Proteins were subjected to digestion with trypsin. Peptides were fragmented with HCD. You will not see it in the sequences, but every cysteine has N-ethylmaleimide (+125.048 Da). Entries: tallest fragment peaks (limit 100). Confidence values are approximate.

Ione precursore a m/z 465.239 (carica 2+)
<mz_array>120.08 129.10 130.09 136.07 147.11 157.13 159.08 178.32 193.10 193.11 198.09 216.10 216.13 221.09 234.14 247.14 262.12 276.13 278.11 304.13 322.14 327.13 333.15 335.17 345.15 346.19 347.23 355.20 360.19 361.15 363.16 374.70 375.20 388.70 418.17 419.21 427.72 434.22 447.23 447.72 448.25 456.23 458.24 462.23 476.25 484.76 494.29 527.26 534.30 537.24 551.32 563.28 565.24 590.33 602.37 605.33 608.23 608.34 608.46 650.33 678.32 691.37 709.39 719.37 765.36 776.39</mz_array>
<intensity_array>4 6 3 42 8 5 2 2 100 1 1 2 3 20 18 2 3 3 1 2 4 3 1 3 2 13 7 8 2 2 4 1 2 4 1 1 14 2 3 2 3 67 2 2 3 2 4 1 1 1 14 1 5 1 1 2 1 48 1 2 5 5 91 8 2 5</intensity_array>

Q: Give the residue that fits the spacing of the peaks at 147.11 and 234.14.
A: The peaks are 87.03 apart, matching serine (S) with residue mass 87.03.

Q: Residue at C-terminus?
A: Lysine, i.e. K.

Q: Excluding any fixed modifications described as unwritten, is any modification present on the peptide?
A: No, none.

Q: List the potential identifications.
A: GYTGGFLSK, probability 0.99

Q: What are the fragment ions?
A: imm F at 120.08, y1-18 at 129.10, y1-17 at 130.09, imm Y at 136.07, y1 at 147.11, internal TG at 159.08, a2 at 193.10, internal TGG-18 at 198.09, internal TGG at 216.10, y2-18 at 216.13, b2 at 221.09, y2 at 234.14, internal GGF at 262.12, b3-18 at 304.13, b3 at 322.14, y7-18^2+ at 346.19, y3 at 347.23, y7^2+ at 355.20, b4-18 at 361.15, internal TGGF at 363.16, internal GGFL at 375.20, b5-18 at 418.17, y8-18^2+ at 427.72, p-18^2+ at 456.23, y4 at 494.29, y5 at 551.32, b6-18 at 565.24, y6-18 at 590.33, y6 at 608.34, b7-18 at 678.32, y7-18 at 691.37, y7 at 709.39, b8-18 at 765.36

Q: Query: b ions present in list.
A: b2 and b3.

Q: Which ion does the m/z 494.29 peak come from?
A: The ion observed at m/z 494.29 is y4. It represents the last 4 residues (FLSK), charge 1+.

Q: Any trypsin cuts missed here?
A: None.